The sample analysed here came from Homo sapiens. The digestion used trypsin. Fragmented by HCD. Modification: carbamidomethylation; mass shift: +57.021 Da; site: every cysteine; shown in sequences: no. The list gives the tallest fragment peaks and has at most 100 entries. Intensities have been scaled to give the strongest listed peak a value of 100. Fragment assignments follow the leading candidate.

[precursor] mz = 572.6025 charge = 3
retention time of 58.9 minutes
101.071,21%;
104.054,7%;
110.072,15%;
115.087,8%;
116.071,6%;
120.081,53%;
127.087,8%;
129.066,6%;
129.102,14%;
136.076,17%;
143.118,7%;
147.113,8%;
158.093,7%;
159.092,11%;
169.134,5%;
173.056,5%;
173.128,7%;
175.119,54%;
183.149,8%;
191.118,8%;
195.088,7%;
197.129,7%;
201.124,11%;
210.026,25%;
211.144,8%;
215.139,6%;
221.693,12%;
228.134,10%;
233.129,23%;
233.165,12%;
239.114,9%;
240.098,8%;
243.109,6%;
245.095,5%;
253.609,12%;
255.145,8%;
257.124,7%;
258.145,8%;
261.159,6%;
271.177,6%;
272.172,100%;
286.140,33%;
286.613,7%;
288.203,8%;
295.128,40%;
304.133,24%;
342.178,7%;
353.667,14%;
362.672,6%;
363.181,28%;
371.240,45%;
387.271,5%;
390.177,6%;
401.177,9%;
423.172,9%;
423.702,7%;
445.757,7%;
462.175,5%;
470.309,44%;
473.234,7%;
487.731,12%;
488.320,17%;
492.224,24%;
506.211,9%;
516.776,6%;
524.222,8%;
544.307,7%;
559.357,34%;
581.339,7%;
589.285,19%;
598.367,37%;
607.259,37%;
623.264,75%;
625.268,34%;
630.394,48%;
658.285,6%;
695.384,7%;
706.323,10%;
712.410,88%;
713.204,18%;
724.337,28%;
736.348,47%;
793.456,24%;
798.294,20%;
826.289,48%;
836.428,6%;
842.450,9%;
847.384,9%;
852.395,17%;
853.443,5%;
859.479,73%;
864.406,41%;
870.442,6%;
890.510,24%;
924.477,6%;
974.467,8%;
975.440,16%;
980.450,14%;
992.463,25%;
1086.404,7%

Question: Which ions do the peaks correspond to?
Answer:
y1+ +R: 175.119
y3+ +GM: 363.181
y4+ +E: 492.224
y5+ +M: 623.264
y6+ +I: 736.348
y7+ +Q: 864.406
y8+ +Q: 992.463
b2+ +HG: 195.088
b4+ +NN: 423.172
b5+ +T: 524.222
b6+ +T: 625.268
b7+ +V: 724.337
b7++: 362.672
b8+ +Q: 852.395
b9+ +Q: 980.450
y1-NH3+: 158.093
y7-NH3+: 847.384
y7-H2O++: 423.702
y8-NH3+: 975.440
y8-H2O++: 487.731
b5-H2O+: 506.211
b5-H2O++: 253.609
b6-H2O+: 607.259
b6-H2O++: 304.133
b7-H2O+: 706.323
b7-H2O++: 353.667
imm(Q): 101.071
imm(M): 104.054
imm(H): 110.072

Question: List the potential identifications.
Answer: HGNNTTVQQIMEGMR
Confidence in the match: 99%
Looks chimeric with: GDIFNQVVPR (2+, m/z 572.81): b2+ 173.056, y2+ 272.172, b3+ 286.140, y3+ 371.240, y4+ 470.309, y5+ 598.367, y6+ 712.410, y7+ 859.479